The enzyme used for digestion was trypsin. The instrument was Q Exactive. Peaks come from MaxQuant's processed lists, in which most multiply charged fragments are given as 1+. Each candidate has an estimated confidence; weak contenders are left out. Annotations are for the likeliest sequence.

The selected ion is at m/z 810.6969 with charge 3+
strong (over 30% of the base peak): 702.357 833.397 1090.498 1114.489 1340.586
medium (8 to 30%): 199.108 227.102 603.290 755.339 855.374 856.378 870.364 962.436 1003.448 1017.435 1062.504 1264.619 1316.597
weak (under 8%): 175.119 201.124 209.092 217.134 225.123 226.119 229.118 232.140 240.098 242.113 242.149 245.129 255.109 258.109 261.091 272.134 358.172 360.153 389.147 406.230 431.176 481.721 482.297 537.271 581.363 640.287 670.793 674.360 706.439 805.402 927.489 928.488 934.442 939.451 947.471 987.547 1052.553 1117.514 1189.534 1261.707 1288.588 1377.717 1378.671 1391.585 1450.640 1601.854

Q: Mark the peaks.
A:
mz,ion
406.230,y4
537.271,y5 +M
755.339,y7 +SM
870.364,y8 +D
1017.435,y9 +F
1114.489,y10 +P
1340.586,y12 +PE
670.793,y12++
272.134,b2 +DR
603.290,b5 +PSF
702.357,b6 +V
833.397,b7 +M
962.436,b8 +E
481.721,b8++
1090.498,b9 +Q
1316.597,b11 +PE
201.124,y2-NH3
1450.640,y13-H2O
255.109,b2-NH3
674.360,a6
805.402,a7
934.442,a8
1062.504,a9
199.108,int PE-CO
209.092,int PE-H2O
217.134,int PF-CO
226.119,int QP
227.102,int PE
240.098,int EQ-H2O
245.129,int PF
258.109,int EQ
261.091,int ME
360.153,int PFD
389.147,int MEQ

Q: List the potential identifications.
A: DRPSFVMEQPEPFDSMMTSAK
Match confidence: 0.99